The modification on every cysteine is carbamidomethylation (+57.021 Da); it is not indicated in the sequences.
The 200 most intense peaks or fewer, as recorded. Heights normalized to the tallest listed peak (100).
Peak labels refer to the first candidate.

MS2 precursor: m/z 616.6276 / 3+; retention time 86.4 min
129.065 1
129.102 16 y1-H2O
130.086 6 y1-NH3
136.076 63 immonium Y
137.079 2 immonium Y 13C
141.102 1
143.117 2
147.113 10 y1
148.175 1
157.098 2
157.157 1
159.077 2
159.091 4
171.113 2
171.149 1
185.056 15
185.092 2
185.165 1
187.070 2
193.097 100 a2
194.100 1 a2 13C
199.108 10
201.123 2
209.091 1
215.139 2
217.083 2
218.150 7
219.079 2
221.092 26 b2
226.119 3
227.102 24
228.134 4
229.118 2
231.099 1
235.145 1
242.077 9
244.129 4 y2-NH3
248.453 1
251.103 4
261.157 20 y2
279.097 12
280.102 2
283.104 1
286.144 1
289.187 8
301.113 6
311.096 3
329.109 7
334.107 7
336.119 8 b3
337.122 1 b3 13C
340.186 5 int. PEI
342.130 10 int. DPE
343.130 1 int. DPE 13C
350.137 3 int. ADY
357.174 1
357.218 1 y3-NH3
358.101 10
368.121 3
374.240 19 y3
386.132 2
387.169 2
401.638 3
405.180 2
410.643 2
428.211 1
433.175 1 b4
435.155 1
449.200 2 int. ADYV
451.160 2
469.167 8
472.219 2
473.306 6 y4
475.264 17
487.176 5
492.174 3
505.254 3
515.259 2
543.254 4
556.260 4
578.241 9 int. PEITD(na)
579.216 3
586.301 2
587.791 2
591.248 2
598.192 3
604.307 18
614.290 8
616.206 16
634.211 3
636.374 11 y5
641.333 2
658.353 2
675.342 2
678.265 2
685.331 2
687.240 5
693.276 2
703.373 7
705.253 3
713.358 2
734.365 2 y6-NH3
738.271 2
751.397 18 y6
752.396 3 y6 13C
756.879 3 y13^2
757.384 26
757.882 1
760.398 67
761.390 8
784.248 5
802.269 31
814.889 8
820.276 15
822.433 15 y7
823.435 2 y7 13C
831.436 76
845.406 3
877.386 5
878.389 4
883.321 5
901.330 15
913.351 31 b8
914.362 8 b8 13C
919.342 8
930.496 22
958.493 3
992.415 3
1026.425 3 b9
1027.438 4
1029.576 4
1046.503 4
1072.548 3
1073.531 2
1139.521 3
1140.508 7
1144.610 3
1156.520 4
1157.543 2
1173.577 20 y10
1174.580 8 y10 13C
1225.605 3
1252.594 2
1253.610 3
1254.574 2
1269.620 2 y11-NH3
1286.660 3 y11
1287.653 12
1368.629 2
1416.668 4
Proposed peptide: GYDPEITDIADYVLNK + a sodium ion in place of a proton (+21.982 Da) (site open) (probable)
Species: Sordaria macrospora

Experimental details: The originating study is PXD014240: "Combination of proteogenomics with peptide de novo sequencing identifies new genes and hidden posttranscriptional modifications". Taxonomy: Sordaria macrospora. Conditions of this sample: strain: R19027 (wild type); genotype: wild type; genome: PRJNA391581; material: mycelium; time: 7 days; medium: BMM liquid medium; method: trypsin digestion, pH 8. Digestion enzyme: trypsin.